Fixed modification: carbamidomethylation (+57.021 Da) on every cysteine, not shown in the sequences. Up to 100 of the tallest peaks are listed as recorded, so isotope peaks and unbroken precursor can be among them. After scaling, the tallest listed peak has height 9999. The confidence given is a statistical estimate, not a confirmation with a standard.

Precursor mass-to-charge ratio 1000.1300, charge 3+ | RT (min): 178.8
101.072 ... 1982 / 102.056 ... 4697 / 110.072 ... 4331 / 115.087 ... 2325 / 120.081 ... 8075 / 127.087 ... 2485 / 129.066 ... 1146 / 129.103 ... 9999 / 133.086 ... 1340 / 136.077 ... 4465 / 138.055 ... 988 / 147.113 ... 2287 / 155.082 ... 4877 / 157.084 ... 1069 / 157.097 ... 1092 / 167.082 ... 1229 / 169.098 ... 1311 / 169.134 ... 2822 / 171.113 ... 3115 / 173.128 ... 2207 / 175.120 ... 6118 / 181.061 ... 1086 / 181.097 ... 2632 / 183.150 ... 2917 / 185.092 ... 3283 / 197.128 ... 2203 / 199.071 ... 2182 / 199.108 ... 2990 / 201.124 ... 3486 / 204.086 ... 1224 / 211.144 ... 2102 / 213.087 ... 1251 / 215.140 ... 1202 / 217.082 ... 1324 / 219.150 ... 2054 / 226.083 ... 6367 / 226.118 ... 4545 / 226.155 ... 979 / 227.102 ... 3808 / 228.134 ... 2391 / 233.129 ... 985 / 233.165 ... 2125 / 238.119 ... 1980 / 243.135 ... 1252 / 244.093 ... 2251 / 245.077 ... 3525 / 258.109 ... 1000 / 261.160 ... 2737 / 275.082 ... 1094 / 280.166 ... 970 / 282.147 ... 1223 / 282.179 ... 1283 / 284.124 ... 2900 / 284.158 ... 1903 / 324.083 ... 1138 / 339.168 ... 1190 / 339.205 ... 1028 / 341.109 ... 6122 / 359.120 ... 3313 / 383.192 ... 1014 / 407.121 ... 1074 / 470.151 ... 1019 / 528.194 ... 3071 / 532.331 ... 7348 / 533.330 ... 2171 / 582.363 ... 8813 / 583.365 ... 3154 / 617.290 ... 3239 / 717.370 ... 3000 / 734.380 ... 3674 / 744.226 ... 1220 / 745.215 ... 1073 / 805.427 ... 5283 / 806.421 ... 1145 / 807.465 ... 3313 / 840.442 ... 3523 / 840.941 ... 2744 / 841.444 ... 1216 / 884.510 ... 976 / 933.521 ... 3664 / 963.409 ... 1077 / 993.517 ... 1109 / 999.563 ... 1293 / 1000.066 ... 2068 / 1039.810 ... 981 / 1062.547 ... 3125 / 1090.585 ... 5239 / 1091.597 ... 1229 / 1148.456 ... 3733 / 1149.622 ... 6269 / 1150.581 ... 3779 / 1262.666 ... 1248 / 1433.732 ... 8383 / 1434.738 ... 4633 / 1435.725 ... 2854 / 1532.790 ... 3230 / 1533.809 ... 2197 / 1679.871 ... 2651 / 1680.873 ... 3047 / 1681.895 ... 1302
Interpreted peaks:
  175.120 y1
  532.331 y4
  734.380 y6
  805.427 y7
  933.521 y8
  1062.547 y9
  1262.666 y11
  1433.732 y13
  717.370 y13²⁺
  1532.790 y14
  1679.871 y15
  840.442 y15²⁺
  244.093 b2
  359.120 b3
  226.083 b2-H2O
  341.109 b3-H2O
  470.151 b4-H2O
  745.215 b6-H2O
  102.056 a1
  120.081 imm(F)
  533.330 y4 iso1
  840.941 y15²⁺ iso1
  841.444 y15²⁺ iso2
  1434.738 y13 iso1
  1680.873 y15 iso1
Candidates, best first:
1) ENDEN(deam)CGPTTTVFVGNISEKASDMLIR, 75%
2) ENDENCGPTTTVFVGNISEKASDMLIR selected as M+1, 10%
The 1 Da shift has two readings: isotope or deamidation.
Source protein: RNA-binding protein 25 (RBM25, P49756) | Location: 78-104

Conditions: The sample analysed here came from Homo sapiens. Experimental condition: material: peripheral blood mononuclear cells; treatment: untreated control; extract: nuclear proteins; method: Q Exactive LC-MS/MS. Cleaved with trypsin. Fragmentation used: HCD.